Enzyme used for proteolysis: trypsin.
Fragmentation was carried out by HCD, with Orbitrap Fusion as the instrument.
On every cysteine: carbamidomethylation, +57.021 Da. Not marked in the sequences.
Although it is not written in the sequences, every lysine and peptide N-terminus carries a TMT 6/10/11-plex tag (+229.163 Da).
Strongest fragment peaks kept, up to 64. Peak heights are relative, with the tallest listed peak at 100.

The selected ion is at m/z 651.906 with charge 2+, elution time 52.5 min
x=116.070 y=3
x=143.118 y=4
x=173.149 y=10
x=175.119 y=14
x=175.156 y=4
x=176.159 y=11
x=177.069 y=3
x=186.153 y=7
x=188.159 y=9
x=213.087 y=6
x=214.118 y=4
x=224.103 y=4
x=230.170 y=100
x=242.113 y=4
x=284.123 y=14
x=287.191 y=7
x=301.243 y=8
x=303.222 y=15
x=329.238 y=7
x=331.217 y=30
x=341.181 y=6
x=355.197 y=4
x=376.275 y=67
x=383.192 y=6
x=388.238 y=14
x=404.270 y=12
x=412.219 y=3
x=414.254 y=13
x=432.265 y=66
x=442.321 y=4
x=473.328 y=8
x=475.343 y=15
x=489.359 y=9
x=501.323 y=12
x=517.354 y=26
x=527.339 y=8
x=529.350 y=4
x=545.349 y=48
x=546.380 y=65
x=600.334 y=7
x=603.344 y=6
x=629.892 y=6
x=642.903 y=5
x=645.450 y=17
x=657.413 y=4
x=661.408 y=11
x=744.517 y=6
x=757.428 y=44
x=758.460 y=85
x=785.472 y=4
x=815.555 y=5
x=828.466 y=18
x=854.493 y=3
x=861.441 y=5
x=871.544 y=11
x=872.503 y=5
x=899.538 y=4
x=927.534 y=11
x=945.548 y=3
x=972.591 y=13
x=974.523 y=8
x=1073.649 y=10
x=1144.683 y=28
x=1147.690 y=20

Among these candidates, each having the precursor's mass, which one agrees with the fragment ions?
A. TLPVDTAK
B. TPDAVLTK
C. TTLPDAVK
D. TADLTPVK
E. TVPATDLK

Chosen: C (TTLPDAVK). b and y ion matches: 4 for A, 4 for B, 13 for C, 6 for D and 6 for E.

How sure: confident, 99%
Explained peaks: {"213.09": "internal-PD", "230.17": "intact tag", "284.12": "internal-PDA", "303.22": "a1", "331.22": "b1", "376.28": "y1", "383.19": "internal-PDAV", "404.27": "a2", "414.25": "b2-H2O", "432.27": "b2", "475.34": "y2", "517.35": "a3", "527.34": "b3-H2O", "529.35": "y3-NH3", "545.35": "b3", "546.38": "y3", "642.90": "precursor-H2O²⁺", "661.41": "y4", "757.43": "b5", "758.46": "y5", "828.47": "b6", "871.54": "y6", "899.54": "a7", "927.53": "b7", "972.59": "y7"}